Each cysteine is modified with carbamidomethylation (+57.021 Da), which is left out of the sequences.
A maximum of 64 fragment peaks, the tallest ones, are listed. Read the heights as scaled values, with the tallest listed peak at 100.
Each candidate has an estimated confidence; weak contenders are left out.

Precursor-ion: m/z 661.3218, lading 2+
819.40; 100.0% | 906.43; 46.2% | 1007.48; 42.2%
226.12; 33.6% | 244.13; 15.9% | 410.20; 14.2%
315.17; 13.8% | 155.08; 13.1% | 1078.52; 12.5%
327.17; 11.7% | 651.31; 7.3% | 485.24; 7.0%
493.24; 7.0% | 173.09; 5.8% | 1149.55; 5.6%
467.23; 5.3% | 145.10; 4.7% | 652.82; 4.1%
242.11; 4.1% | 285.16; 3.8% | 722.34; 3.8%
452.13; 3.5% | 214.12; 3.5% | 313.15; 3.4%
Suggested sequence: ATAATSPASAGSSSR 0.99
Elemental formula: C51H88N18O23
Explained intensity: 93%
Backbone bonds with an ion: 8 of 14
Protein match: Microtubule-associated protein (MAP4, A0A8C0P3H4)
Protein's organism: Canis lupus
Measured neutral mass: 1320.629 Da
Order taken from the database: A1-T2, S9-A10, G11-R15
Ion assignments: y5 493.24; y7 651.31; y8 722.34; y9 819.40; y9²⁺ 410.20; y10 906.43; y11 1007.48; y12 1078.52; y13 1149.55; b2 173.09; b3 244.13; b4 315.17; b2-H2O 155.08; b3-H2O 226.12; b6-H2O 485.24; a2 145.10; int. PASA 327.17

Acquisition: The sample originates from Canis lupus familiaris. Experimental condition: strain: MDCK; material: small extracellular vesicles (100,000 g pellet) from conditioned medium; medium: culture medium without fetal bovine serum. Protease used: trypsin. Instrument: Q Exactive.